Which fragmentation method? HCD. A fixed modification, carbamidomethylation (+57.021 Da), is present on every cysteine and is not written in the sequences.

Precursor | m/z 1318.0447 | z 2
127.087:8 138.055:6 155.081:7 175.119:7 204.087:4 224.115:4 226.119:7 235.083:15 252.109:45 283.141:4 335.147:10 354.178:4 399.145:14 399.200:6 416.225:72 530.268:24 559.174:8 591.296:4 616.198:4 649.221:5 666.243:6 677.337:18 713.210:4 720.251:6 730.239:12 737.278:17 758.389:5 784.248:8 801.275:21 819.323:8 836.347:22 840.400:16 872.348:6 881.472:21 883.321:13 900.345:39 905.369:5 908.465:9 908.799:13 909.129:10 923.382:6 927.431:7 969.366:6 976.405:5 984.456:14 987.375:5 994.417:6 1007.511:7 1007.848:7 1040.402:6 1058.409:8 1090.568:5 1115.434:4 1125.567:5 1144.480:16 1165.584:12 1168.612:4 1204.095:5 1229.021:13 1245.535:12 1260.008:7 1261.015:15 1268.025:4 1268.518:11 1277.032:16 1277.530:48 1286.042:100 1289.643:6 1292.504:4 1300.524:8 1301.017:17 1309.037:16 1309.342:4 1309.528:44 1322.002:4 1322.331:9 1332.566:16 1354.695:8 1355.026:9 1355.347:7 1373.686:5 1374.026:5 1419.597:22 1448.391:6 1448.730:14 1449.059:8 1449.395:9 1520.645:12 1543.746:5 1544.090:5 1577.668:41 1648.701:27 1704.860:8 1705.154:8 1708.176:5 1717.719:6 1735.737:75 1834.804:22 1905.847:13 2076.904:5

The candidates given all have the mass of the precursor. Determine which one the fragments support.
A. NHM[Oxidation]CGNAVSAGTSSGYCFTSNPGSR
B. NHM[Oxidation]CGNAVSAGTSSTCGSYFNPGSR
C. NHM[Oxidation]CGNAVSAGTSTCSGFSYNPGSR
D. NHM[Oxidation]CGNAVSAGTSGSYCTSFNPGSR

B, i.e. NHM[Oxidation]CGNAVSAGTSSTCGSYFNPGSR.

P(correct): 99%
Marked peaks:
175.119 → y1
416.225 → y4
530.268 → y5
677.337 → y6
840.400 → y7
927.431 → y8
984.456 → y9
1144.480 → y10
1245.535 → y11
1332.566 → y12
1419.597 → y13
1520.645 → y14
1577.668 → y15
1648.701 → y16
1735.737 → y17
1834.804 → y18
1905.847 → y19
2076.904 → y21
1261.015 → y24++
252.109 → b2
399.145 → b3
559.174 → b4
616.198 → b5
730.239 → b6
801.275 → b7
900.345 → b8
987.375 → b9
1058.409 → b10
1115.434 → b11
399.200 → y4-NH3
1717.719 → y17-H2O
1229.021 → y24-CH4SO++
235.083 → b2-NH3
335.147 → b3-CH4SO
666.243 → b6-CH4SO
713.210 → b6-NH3
737.278 → b7-CH4SO
784.248 → b7-NH3
836.347 → b8-CH4SO
883.321 → b8-NH3
923.382 → b9-CH4SO
969.366 → b9-H2O
994.417 → b10-CH4SO
1040.402 → b10-H2O
224.115 → a2
872.348 → a8
1286.042 → precursor-CH4SO++
1309.037 → precursor-H2O++
1309.528 → precursor-NH3++
127.087 → int(PG-CO)
155.081 → int(PG)